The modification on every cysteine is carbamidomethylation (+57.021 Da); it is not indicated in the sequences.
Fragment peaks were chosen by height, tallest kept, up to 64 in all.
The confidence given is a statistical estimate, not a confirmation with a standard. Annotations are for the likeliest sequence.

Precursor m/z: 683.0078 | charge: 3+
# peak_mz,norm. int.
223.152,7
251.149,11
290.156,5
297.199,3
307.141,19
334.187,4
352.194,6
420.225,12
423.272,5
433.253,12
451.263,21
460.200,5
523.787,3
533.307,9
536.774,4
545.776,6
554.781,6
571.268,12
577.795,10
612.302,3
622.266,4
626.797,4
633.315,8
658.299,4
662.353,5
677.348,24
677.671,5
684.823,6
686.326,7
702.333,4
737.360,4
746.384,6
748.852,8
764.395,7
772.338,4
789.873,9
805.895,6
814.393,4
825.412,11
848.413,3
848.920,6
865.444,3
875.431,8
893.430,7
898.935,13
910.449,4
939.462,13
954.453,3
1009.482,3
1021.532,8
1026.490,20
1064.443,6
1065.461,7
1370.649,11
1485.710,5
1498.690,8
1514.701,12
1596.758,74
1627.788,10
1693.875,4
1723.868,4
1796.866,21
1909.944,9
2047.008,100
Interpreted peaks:
m/z 2047.008: precursor
m/z 1596.758: y13
m/z 451.263: b4
m/z 1796.866: y15
m/z 1026.490: y8
m/z 307.141: y2
m/z 898.935: y15^2
m/z 939.462: y7
m/z 433.253: b4-18
m/z 571.268: int PESEK
m/z 420.225: y3
m/z 1514.701: b13
m/z 251.149: b2
m/z 825.412: y6
m/z 1370.649: y11
m/z 577.795: y9^2
m/z 1627.788: b14
m/z 789.873: y13-18^2
m/z 533.307: y4
m/z 1909.944: y16
m/z 1021.532: b9
m/z 748.852: b13-18^2
m/z 633.315: y10-18^2
m/z 764.395: b7
m/z 223.152: a2
m/z 893.430: b8
m/z 545.776: b10-18^2
m/z 746.384: b7-18
m/z 684.823: b12-17^2
m/z 848.920: y14^2 M+1
m/z 352.194: b3
m/z 554.781: b10^2
m/z 662.353: y5
m/z 423.272: a4
m/z 334.187: b3-18
m/z 658.299: int PESEKS
m/z 814.393: b14^2
m/z 848.413: y14^2
Top candidate: HLTVPESEKSNYELLCK
Chance of being right: 0.99
Alternative assignments: nothing close
PTMs: only the fixed ones
Elemental formula: C89H143N23O30S
Calculated monoisotopic mass: 2046.0092 Da
Mass error: -3.7 ppm
Intensity explained: 79%
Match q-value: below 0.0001
Source protein: Serotransferrin (tfa, A0A8D0AFZ3)
Position in protein: 219-235
Neutral mass: 2046.002 Da

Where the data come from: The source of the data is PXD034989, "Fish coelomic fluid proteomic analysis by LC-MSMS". Enzyme: trypsin. Source instrument: timsTOF Pro.